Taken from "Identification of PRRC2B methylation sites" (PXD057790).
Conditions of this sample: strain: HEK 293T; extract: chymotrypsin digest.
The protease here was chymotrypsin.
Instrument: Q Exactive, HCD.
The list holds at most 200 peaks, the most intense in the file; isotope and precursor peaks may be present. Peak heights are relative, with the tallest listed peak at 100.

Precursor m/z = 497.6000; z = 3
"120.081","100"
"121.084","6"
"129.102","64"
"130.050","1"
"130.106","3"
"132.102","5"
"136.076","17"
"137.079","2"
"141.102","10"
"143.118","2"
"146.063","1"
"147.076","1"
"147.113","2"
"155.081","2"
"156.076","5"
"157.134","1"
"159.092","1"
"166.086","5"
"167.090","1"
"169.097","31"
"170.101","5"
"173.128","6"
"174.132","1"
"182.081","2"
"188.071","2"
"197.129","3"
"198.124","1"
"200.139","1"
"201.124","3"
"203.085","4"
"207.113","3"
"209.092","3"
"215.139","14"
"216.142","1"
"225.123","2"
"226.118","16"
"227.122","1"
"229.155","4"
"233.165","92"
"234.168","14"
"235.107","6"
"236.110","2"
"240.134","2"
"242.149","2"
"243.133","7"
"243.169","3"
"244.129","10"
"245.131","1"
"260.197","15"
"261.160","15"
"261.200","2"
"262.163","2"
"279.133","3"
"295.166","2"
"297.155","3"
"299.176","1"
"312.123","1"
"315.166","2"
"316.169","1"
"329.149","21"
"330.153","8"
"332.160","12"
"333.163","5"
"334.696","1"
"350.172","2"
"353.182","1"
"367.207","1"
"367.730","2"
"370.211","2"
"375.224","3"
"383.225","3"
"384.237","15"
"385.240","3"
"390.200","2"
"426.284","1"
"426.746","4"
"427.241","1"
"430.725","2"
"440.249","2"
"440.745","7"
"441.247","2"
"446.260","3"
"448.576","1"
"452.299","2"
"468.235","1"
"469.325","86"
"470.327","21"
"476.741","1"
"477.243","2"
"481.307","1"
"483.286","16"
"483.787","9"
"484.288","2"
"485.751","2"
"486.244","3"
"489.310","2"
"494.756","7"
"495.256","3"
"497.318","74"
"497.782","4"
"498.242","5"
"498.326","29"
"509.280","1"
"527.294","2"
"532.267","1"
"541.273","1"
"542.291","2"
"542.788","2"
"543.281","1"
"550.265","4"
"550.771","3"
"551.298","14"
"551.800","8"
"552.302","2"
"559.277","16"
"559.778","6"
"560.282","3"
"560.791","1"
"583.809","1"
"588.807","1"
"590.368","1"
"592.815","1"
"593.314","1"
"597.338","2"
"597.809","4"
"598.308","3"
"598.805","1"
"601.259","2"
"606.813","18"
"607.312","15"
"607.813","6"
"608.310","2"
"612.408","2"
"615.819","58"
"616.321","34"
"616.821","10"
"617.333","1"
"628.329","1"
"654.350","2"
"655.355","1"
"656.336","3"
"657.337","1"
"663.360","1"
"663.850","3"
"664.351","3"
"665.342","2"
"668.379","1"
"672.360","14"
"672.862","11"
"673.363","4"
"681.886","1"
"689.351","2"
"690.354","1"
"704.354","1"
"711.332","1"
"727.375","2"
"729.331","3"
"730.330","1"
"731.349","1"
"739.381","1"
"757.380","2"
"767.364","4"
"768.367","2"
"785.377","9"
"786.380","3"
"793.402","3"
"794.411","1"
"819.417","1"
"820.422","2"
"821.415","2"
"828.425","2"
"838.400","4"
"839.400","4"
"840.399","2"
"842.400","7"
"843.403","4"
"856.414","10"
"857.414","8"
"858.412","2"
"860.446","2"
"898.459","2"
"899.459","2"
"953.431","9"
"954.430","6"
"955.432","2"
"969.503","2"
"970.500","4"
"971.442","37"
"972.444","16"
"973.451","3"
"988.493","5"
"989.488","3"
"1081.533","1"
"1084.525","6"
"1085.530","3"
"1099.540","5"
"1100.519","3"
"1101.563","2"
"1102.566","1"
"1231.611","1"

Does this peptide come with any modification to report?
No modification to report.

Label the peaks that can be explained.
132.102 y1 +L
260.197 y2 +K
375.224 y3 +D
446.260 y4 +A
860.446 y7 +REE
430.725 y7²⁺
494.756 y8²⁺ +Q
551.298 y9²⁺ +L
615.819 y10²⁺ +E
672.360 y11²⁺ +I
448.576 y11³⁺
261.160 b2 +FI
390.200 b3 +E
243.169 y2-NH3
970.500 y8-H2O
485.751 y8-H2O²⁺
486.244 y8-NH3²⁺
542.291 y9-H2O²⁺
606.813 y10-H2O²⁺
663.360 y11-H2O²⁺
663.850 y11-NH3²⁺
899.459 b7-NH3
1099.540 b9-NH3
233.165 a2
215.139 internal-IE-CO
225.123 internal-IE-H2O
242.149 internal-LQ
243.133 internal-IE
244.129 internal-DK
315.166 internal-ADK
527.294 internal-ELQR
120.081 imm. F
121.084 imm. F isotope
216.142 internal-IE-CO isotope
234.168 a2 isotope
245.131 internal-DK isotope
261.200 y2 isotope
262.163 b2 isotope
495.256 y8²⁺ isotope
542.788 y9-H2O²⁺ isotope
551.800 y9²⁺ isotope
552.302 y9²⁺ 2nd isotope
607.312 y10-H2O²⁺ isotope
607.813 y10-H2O²⁺ 2nd isotope
608.310 y10-H2O²⁺ 3rd isotope
616.321 y10²⁺ isotope
616.821 y10²⁺ 2nd isotope
664.351 y11-NH3²⁺ isotope
672.862 y11²⁺ isotope
673.363 y11²⁺ 2nd isotope

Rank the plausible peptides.
FIELQREEADKL [99%]